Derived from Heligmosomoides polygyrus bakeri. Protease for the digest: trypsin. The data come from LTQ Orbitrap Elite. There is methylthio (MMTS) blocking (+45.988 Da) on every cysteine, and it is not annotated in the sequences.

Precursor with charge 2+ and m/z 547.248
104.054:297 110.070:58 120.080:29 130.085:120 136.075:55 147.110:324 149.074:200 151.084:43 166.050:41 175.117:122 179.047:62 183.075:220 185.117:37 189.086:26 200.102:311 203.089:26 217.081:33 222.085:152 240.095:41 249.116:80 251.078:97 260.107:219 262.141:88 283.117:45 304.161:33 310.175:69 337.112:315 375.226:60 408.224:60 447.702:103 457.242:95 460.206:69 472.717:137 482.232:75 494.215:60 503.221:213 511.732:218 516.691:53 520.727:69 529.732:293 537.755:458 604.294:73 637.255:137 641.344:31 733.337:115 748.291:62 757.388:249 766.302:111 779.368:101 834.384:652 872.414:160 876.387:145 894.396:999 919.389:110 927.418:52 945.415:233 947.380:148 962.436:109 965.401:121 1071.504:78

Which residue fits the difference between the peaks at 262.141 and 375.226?
A gap of 113.085 fits leucine or isoleucine (L/I), residue mass 113.084.

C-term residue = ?
K = lysine.

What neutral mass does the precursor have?
1092.481 Da, from (m/z − 1.00728) × 2.

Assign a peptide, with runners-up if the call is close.
MQTENDLDK [probable, 90%]

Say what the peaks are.
| m/z | ion |
|---|---|
| 104.054 | imm. M |
| 130.085 | y1-NH3 |
| 260.107 | b2 |
| 262.141 | y2 |
| 375.226 | y3 |
| 472.717 | y8-H2O++ |
| 604.294 | y5 |
| 733.337 | y6 |
| 834.384 | y7 |
| 919.389 | a8 |
| 945.415 | y8-NH3 |
| 947.380 | b8 |
| 962.436 | y8 |

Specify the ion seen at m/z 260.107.
m/z 260.107 is labelled b2, which refers to the first 2 residues (MQ), charge 1+.

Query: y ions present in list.
y2, y3, y5, y6, y7 and y8.